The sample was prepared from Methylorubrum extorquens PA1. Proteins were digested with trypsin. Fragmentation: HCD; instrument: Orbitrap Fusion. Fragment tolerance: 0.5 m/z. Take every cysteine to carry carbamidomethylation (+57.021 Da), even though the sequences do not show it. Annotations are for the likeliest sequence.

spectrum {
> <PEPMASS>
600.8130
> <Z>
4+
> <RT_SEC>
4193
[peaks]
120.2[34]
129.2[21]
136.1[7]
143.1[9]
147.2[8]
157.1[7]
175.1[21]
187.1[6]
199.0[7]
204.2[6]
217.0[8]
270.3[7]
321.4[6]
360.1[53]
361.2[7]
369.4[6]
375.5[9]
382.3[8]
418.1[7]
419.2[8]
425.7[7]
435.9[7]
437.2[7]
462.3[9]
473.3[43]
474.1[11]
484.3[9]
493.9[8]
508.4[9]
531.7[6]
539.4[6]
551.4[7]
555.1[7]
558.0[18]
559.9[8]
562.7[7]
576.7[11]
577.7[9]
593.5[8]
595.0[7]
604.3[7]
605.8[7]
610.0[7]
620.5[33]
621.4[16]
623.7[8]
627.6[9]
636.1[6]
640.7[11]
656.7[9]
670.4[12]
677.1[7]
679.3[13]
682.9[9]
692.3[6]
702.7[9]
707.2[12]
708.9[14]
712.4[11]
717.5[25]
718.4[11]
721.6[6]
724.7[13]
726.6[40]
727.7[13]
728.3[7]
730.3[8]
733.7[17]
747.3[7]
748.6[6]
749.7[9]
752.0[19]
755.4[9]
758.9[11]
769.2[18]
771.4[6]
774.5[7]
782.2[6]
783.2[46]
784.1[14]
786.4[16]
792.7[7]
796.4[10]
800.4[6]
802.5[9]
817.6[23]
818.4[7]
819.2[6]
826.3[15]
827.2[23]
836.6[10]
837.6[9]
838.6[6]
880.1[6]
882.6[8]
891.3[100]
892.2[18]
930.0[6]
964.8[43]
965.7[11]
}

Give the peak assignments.
imm F at 120.2; y1-H2O at 157.1; y1 at 175.1; y3 at 360.1; y3 iso1 at 361.2; y4 at 473.3; y4 iso1 at 474.1; b4 at 484.3; b5 at 555.1; y5 at 620.5; y5 iso1 at 621.4; y11++ at 623.7; b6 at 670.4; b12++ at 682.9; b13-H2O++ at 717.5; b13++ at 726.6; y13++ at 758.9; b14++ at 783.2; b15-H2O++ at 817.6; y7 at 836.6; b16++ at 891.3; b17++ at 964.8

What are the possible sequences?
#1 RPDDADQSIRPLSLSEFIGQR (confident, 99%)

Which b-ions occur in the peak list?
b4, b5, b6, b12, b13, b14, b16 and b17.

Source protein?
Holliday junction branch migration complex subunit RuvB (ruvB, B7KVR2), residues 19 to 39.